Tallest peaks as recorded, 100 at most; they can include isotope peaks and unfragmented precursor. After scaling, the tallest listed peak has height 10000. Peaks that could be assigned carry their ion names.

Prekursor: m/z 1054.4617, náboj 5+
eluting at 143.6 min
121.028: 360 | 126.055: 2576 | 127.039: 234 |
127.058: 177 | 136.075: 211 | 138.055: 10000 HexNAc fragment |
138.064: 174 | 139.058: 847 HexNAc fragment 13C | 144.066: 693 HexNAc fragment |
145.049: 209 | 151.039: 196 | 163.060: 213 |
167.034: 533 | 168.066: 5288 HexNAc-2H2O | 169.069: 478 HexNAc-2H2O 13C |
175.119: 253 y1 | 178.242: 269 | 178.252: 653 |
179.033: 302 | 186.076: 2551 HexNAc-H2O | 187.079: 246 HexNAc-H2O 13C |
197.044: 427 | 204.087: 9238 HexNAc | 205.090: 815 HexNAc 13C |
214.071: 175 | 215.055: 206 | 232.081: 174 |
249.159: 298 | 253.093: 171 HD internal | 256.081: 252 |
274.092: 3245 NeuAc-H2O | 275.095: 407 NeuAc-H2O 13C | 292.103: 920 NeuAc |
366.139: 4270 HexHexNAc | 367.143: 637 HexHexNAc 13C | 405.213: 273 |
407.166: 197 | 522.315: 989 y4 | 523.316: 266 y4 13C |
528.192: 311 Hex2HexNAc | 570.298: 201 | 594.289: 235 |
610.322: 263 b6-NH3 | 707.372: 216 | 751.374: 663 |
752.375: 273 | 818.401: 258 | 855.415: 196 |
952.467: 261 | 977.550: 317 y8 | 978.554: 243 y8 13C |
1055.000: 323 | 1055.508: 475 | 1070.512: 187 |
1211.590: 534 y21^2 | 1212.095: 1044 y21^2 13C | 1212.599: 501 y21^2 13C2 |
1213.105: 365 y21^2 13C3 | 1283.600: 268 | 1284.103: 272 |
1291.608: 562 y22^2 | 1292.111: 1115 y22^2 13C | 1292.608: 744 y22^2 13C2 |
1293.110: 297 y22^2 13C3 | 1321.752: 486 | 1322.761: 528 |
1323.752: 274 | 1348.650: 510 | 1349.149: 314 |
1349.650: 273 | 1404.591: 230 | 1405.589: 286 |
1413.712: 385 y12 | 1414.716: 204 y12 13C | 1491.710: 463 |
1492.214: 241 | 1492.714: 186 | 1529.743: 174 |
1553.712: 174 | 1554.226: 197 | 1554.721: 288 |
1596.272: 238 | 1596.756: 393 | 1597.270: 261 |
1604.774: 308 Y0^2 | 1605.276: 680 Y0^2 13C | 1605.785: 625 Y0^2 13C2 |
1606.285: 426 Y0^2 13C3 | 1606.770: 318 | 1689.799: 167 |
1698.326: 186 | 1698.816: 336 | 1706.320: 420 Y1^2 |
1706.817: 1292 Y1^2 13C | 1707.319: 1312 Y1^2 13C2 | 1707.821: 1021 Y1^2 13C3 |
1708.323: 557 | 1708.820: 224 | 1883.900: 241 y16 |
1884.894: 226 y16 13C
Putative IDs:
1. INGTQIC[Carbamidomethyl]PNDLVAFHDFSSDLENVPHLR, glycosylated (about 2060 Da of glycan, composition uncertain), 90%
Neutral mass: 5267.272 Da

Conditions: The biological material was derived from Homo sapiens. Spatial proteomics of human lumbar intervertebral discs from a young and an aged cadaver, sampling 11 locations (outer and inner annulus fibrosus, nucleus pulposus and transition zone) across three disc levels to build a reference proteome and describe age-related changes. Experimental condition: material: intervertebral disc; extract: 4M guanidine hydrochloride extract, tryptic peptides; fraction: high pH reversed-phase fraction 2. The proteins had been digested by trypsin. Instrument: Orbitrap Fusion Lumos (fragmentation by HCD).